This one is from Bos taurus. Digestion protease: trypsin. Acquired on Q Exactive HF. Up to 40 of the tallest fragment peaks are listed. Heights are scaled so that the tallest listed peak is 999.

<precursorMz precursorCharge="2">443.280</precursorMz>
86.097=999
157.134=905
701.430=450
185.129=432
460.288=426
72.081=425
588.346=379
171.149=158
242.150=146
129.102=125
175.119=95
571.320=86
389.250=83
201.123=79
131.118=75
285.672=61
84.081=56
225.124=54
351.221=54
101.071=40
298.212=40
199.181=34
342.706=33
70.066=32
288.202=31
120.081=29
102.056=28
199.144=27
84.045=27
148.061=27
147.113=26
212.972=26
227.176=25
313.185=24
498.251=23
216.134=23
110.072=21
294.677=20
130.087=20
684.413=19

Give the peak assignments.
y(1) at 175.119; y(2) at 288.202; y(3) at 389.250; y(4) at 460.288; y(5) at 588.346; y(5)²⁺ at 294.677; y(6) at 701.430; y(6)²⁺ at 351.221; b(2) at 185.129; b(3) at 298.212; y(5)-NH3 at 571.320; y(5)-H2O²⁺ at 285.672; y(6)-NH3²⁺ at 342.706; a(2) at 157.134; int. IL-CO at 199.181; int. IL at 227.176; int. LQ at 242.150; int. LQA at 313.185; imm. Q-NH3 at 84.045; imm. L/I at 86.097; imm. Q at 101.071

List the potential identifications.
1. AILQATLR	0.99

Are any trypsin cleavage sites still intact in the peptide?
No missed sites.

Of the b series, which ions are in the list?
b2 and b3.